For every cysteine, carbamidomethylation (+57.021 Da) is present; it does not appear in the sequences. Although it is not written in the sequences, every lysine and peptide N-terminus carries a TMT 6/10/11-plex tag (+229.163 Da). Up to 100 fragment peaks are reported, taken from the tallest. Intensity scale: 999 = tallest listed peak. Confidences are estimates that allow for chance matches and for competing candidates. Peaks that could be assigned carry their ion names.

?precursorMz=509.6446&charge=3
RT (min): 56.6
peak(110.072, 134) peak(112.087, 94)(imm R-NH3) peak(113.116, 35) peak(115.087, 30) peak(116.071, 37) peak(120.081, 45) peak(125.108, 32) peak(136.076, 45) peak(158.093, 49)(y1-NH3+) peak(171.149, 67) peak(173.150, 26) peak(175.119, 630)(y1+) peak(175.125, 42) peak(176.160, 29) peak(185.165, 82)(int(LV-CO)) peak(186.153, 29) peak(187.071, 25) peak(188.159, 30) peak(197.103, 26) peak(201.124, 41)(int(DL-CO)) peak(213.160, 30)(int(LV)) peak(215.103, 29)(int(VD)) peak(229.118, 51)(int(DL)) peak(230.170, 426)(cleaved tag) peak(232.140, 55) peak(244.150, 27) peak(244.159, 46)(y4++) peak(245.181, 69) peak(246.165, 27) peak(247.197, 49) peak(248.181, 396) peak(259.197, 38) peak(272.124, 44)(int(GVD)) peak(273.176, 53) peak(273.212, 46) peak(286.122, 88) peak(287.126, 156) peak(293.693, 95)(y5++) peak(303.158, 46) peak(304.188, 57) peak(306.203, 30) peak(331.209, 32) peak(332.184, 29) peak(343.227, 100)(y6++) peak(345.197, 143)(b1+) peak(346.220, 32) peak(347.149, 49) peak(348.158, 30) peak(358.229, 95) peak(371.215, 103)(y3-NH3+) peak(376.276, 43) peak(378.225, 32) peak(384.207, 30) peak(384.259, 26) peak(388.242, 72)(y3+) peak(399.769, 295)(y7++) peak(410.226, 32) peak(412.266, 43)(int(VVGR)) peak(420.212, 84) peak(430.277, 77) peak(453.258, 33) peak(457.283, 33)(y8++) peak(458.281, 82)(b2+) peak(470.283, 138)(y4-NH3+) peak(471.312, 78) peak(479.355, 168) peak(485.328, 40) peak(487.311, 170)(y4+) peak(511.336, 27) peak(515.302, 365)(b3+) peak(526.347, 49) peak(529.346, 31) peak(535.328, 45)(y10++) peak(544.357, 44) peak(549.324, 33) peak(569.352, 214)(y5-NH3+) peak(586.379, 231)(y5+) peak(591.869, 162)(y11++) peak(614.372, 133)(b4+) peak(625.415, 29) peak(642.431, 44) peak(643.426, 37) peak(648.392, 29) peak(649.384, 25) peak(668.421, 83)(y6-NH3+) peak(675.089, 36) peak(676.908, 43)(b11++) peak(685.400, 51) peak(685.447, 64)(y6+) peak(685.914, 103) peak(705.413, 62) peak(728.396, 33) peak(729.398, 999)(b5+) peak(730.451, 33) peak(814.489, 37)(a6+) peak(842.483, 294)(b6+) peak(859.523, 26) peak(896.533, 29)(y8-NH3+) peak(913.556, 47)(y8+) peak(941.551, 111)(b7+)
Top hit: DLGVDLVVVGRR
Conf.: high, 99%
Calculated monoisotopic mass: 1525.9143 Da | Mass error: -1.5 ppm | Share of listed intensity explained: 63% | Cleavages seen: 10 of 11 | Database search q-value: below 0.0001 | Precursor neutral mass: 1525.912 Da | Order not shown by the fragments: G10-R11

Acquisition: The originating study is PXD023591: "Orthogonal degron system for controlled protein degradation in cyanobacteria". Species: Synechococcus elongatus PCC 7942 = FACHB-805. Experimental condition: strain: PCC 7942; method: TMT labelling, nanoLC-MS/MS Q Exactive HF-X, HCD DDA; mixed conditions: uninduced, 2 h induced, 4 h induced degron system (3 replicates each). The sample was digested using trypsin.